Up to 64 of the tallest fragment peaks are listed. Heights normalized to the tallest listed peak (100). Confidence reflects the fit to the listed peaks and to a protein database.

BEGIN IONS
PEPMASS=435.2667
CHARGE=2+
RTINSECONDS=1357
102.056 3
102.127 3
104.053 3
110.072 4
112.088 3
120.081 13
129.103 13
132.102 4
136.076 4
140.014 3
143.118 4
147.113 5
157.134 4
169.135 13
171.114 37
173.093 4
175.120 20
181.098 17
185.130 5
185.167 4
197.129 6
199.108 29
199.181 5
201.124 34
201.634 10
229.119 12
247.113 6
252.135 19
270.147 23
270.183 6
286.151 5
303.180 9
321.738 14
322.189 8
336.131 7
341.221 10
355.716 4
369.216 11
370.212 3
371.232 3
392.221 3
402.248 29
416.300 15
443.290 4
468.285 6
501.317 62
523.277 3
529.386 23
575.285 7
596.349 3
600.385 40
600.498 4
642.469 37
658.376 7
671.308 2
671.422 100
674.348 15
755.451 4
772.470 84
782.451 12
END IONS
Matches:
- PTAVVVAGR | 99%
Modifications: none
Molecular formula: C38H68N12O11
Precursor error: +6.7 ppm
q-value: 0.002
Protein match: Glycerol-3-phosphate dehydrogenase [NAD(P)+] (gpsA, A0A6N7INK3)
Location: 149-157
Measured neutral mass: 868.519 Da
Order not shown by the fragments: A7-G8
Fragment matches:
112.088: imm. R-NH3
171.114: a2
173.093: internal TA
175.120: y1
181.098: b2-H2O
199.108: b2
252.135: b3-H2O
270.147: b3
270.183: internal AVV
286.151: y3-NH3
303.180: y3
341.221: a4
369.216: b4
371.232: internal TAVV
402.248: y4
468.285: b5
501.317: y5
600.385: y6
671.422: y7
755.451: y8-NH3
772.470: y8

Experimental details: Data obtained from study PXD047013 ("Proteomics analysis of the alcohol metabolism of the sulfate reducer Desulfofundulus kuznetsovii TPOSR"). Origin (species): Desulfofundulus sp. TPOSR. Sample details: strain: TPOSR (DSM 110707); genome: GCF_011393055.1; material: cells; treatment: lactate (20 mM) as electron donor; time: mid-exponential phase. The sample was digested using trypsin. Spectra were recorded on Orbitrap Exploris 480 using HCD fragmentation.